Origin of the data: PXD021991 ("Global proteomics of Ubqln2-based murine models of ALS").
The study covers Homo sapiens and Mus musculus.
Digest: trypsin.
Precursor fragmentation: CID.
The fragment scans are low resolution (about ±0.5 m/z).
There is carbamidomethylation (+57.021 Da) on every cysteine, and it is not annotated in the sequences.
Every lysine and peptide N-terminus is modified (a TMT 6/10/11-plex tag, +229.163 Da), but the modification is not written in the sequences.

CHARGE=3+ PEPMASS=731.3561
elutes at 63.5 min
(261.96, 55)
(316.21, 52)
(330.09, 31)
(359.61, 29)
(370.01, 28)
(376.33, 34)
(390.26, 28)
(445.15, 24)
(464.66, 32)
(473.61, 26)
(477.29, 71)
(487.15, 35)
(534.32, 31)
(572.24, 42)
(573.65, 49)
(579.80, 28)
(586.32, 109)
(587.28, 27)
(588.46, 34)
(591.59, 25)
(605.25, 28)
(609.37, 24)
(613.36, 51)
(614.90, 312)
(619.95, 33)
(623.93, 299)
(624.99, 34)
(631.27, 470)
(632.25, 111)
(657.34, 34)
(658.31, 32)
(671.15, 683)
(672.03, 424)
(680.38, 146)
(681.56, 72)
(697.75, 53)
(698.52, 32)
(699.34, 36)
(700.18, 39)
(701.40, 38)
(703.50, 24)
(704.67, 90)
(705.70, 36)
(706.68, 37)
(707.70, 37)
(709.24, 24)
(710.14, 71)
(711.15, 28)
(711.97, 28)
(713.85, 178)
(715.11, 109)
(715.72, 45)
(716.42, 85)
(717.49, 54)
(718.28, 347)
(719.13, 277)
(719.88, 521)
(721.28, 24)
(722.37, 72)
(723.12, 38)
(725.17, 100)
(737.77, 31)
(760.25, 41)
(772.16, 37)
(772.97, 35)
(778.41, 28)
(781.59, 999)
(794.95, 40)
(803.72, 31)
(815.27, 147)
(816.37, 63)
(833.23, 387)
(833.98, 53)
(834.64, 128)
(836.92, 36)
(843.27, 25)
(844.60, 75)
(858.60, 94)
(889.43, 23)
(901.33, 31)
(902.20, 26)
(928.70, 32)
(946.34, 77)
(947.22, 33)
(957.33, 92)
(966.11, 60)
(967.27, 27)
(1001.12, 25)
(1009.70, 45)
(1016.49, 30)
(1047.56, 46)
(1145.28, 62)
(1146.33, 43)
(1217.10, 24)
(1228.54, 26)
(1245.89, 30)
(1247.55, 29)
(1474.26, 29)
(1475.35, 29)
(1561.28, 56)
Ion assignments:
y2+ 261.96
y3+ 390.26
y4+ 477.29
y5+ 534.32
y6+ 631.27
y7+ 718.28
y8+ 833.23
y9+ 946.34
y10+ 1047.56
b3+ 487.15
b4+ 586.32
b5+ 715.11
b7+ 901.33
b8+ 1016.49
b10++ 623.93
b11++ 680.38
b13++ 781.59
b15++ 858.60
y8-H2O+ 815.27
b10-H2O++ 614.90
b11-H2O++ 671.15
b17-H2O++ or b17-NH3++ 957.33
b4+ isotope 587.28
y6+ isotope 632.25
y8-H2O+ isotope 816.37
y9+ isotope 947.22
Best match: VASVEEGDETLDSPGSQSR
ID confidence: near certain, 99%
Alternatives: none close
Molecular formula: C86[13C]4H147N24[15N]O38
Calculated mass: 2191.0443 Da
Mass error: +1.0 ppm
Share of listed intensity explained: 53%
Source protein: 1-phosphatidylinositol 4,5-bisphosphate phosphodiesterase eta-2 (Plch2, A2AP18)
Protein positions: 674-692
Taxon: Mus musculus
Neutral mass: 2191.046 Da